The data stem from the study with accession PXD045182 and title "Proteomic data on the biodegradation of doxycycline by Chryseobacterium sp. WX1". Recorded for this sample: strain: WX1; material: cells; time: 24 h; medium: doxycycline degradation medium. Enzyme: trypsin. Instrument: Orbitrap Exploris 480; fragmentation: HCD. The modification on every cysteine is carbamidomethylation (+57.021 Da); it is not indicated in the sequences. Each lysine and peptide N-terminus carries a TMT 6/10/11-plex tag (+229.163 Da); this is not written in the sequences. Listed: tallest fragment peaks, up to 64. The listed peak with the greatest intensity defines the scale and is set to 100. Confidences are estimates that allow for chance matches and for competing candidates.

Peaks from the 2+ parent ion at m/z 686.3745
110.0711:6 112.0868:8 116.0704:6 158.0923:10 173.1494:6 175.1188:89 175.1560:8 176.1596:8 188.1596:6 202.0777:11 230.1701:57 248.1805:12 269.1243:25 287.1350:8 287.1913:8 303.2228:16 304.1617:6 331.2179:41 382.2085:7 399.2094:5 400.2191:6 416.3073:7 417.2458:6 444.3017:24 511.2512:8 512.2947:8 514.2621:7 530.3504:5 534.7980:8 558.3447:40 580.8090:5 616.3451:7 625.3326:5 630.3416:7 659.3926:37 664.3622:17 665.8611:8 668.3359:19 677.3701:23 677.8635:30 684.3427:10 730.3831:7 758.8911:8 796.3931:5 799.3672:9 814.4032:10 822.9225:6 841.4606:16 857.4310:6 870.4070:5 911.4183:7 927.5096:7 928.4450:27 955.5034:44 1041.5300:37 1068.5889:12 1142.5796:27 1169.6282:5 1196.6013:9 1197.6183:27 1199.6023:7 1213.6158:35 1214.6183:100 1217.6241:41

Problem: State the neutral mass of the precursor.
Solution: 1370.734 Da, calculated as (m/z − 1.00728) × 2.

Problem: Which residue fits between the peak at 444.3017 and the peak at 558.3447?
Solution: The difference is 114.0430, which corresponds to asparagine (N), residue mass 114.0429.

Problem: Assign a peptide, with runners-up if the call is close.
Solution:
- TLNEPGNLER | 0.99

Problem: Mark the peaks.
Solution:
  112.0868 R-NH3 immonium
  158.0923 y1-NH3
  175.1188 y1
  230.1701 tag ion
  269.1243 internal PGN
  287.1350 y2-NH3
  303.2228 a1
  304.1617 y2
  331.2179 b1
  382.2085 internal PGNL
  400.2191 y3-NH3
  416.3073 a2
  417.2458 y3
  444.3017 b2
  511.2512 internal PGNLE
  514.2621 y4-NH3
  530.3504 a3
  558.3447 b3
  668.3359 y6-NH3
  677.3701 parent-H2O 2+
  677.8635 parent-NH3 2+
  796.3931 y7-H2O
  814.4032 y7
  841.4606 b6
  911.4183 y8-NH3
  927.5096 a7
  928.4450 y8
  955.5034 b7
  1041.5300 y9
  1068.5889 b8